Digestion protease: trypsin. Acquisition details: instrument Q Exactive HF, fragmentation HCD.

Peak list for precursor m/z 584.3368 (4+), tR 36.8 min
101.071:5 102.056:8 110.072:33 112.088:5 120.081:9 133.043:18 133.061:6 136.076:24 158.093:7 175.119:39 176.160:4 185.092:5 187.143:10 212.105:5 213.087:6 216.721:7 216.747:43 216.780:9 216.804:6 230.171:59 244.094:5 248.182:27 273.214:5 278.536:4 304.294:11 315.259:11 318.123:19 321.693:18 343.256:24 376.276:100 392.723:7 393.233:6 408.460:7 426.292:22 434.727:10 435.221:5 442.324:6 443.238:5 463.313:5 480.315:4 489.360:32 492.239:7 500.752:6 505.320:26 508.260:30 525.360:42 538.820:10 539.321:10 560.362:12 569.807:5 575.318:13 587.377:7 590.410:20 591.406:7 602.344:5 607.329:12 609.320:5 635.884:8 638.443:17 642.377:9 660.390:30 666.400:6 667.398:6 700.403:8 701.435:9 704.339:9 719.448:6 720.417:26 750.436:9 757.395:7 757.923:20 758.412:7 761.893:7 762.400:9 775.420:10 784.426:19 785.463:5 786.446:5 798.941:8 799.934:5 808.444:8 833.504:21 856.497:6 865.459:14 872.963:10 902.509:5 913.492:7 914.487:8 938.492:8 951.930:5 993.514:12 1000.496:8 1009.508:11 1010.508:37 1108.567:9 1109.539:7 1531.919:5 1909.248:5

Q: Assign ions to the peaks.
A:
| m/z | ion |
|---|---|
| 102.056 | immonium E |
| 133.043 | immonium C(cam) |
| 230.171 | cleaved tag |
| 376.276 | y1 |
| 426.292 | b2 |
| 489.360 | y2 |
| 525.360 | b3 |
| 590.410 | y3 |
| 635.884 | b7^2 |
| 638.443 | b4 |
| 700.403 | b8^2 |
| 701.435 | y4-H2O |
| 719.448 | y4 |
| 757.923 | b9^2 |
| 799.934 | b10-NH3^2 |
| 808.444 | b10^2 |
| 872.963 | b11^2 |
| 914.487 | b12-H2O^2 |

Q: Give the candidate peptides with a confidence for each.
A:
#1 (+229.16)-PVVIC(+57.02)DK(+229.16)EDTETIK(+229.16) 0.99

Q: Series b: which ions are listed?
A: b2, b3, b4, b7, b8, b9, b10 and b11.